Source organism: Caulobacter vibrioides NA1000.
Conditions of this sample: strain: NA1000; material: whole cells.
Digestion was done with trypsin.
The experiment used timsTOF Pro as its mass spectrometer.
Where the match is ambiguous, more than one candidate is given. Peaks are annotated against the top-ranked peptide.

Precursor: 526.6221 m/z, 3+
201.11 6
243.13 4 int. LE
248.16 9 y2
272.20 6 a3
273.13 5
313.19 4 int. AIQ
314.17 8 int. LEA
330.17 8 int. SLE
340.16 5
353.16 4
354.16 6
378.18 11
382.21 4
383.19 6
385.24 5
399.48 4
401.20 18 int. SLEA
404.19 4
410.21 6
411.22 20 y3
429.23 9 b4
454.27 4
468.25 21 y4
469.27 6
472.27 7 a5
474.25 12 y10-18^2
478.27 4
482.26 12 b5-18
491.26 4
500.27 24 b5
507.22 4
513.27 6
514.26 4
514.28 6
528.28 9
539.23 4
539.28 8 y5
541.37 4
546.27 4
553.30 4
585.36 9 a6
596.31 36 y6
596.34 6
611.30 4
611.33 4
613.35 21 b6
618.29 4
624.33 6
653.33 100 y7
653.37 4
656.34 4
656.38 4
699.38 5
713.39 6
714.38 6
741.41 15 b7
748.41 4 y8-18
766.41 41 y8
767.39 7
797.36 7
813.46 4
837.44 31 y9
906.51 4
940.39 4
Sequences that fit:
* VSLEAIQALGGAGYTK	high
Chemical formula: C70H116N18O23
Matched intensity: 67%
Cleavages seen: 11 of 15
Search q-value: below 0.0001
From protein: Isovaleryl-CoA dehydrogenase, mitochondrial (CCNA_02254, A0A0H3C9D3)
Measured neutral mass: 1576.844 Da
Residues the ladder does not order: V1-E4, T15-K16